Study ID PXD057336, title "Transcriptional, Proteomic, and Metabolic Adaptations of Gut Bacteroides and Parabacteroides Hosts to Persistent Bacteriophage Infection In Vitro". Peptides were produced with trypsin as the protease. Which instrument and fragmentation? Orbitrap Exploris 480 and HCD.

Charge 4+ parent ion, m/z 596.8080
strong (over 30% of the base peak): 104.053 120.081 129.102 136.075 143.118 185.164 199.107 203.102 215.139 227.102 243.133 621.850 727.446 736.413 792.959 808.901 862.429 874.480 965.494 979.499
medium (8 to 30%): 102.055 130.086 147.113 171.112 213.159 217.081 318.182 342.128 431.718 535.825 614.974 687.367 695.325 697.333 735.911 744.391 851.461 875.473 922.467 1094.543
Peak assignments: 535.825 y9++; 621.850 y11++ +GD; 687.367 y12++ +M; 744.391 y13++ +N; 808.901 y14++ +E; 614.974 y16+++ +PE; 243.133 b2 +LE; 215.139 a2; 102.055 E immonium; 104.053 M immonium
Proposed peptide: LEVVTPEENMGDVIGDLNKRR, 90%
Mass error: -5.7 ppm
Matched intensity: 27%
Cleavages seen: 7 of 20
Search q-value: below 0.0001
Order not fixed by the main ion series: L1-E2, V3-T5, P6-E7, G11-D12, V13-R21